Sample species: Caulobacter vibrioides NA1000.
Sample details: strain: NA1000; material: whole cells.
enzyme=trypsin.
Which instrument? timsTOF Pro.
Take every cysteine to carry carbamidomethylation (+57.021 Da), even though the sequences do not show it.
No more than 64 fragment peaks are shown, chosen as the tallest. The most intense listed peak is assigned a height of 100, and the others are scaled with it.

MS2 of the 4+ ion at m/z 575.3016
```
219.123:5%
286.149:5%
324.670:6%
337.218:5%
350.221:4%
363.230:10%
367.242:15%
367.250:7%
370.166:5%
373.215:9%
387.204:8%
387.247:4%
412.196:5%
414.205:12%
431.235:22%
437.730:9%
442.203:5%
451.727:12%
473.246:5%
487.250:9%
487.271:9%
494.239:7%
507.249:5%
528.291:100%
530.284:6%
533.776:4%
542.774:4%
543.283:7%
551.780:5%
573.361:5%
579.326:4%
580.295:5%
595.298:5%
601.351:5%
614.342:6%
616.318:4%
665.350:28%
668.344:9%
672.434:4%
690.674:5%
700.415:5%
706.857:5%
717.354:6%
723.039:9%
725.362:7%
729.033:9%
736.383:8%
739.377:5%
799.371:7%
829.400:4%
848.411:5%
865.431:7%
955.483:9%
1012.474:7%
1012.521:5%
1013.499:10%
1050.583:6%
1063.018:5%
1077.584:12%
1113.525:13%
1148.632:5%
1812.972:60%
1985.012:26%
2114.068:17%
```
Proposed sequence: LAEGDPLRPHVTFEAHPQAGR
Confidence: 99%
Molecular formula: C101H156N32O30 | Backbone bonds with an ion: 10 of 20 | Protein match: Ribosomal-protein-alanine acetyltransferase (CCNA_00213, A0A0H3C318) | Location: 159-179 | Organism: Caulobacter vibrioides | Precursor neutral mass: 2297.177 Da
Peak assignments:
528.291 y5
1812.972 y16
665.350 y6
1985.012 y18
431.235 y4
2114.068 y19
1113.525 y10
414.205 y4-NH3
955.483 y17-H2O^2
729.033 y20^3
736.383 y7
865.431 y8
324.670 y6-NH3^2
848.411 y8-NH3
286.149 y3-NH3